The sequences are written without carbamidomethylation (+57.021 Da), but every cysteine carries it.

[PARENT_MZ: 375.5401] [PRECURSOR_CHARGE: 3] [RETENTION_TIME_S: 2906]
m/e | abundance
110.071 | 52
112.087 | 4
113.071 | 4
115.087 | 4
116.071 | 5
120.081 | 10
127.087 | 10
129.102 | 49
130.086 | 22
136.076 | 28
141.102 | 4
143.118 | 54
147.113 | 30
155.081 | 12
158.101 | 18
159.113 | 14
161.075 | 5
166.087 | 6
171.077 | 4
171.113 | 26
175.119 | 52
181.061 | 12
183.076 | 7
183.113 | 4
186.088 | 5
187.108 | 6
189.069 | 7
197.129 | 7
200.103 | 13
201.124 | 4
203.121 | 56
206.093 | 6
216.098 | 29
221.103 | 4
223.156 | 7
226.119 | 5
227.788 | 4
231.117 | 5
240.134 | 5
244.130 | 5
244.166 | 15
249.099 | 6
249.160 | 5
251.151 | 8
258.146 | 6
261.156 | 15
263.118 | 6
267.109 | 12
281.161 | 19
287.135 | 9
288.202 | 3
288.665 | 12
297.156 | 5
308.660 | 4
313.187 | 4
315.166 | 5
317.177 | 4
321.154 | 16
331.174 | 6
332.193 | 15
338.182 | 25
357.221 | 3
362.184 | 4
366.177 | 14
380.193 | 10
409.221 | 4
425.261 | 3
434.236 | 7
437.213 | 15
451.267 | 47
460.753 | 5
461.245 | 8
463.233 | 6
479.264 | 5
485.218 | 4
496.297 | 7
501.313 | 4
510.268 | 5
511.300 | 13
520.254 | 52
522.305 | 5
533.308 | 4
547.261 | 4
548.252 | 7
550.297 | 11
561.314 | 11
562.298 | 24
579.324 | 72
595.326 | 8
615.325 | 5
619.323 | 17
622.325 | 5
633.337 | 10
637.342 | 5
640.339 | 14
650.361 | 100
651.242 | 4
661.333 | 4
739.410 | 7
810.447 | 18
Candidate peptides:
* VSQAVEHINK [almost certain]
PTMs: none | Chemical formula: C48H81N15O16 | Monoisotopic mass: 1123.5986 Da | Precursor error: -0.1 ppm | Share of listed intensity explained: 20% | Backbone bonds with an ion: 7 of 9 | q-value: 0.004 | Specificity: one end was not made by the enzyme
Ions assigned: 147.11 -> y1+ +K | 261.16 -> y2+ +N | 511.30 -> y4+ +HI | 640.34 -> y5+ +E | 739.41 -> y6+ +V | 810.45 -> y7+ +A | 187.11 -> b2+ +VS | 315.17 -> b3+ +Q | 129.10 -> y1-H2O+ | 130.09 -> y1-NH3+ | 244.13 -> y2-NH3+ | 622.33 -> y5-H2O+ | 460.75 -> y8-H2O++ | 461.25 -> y8-NH3++ | 297.16 -> b3-H2O+ | 159.11 -> a2+ | 110.07 -> Imm-H

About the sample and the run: The biological source of the sample is Mus musculus. The sample was digested using trypsin. Spectra were recorded on Orbitrap Exploris 480 using HCD fragmentation.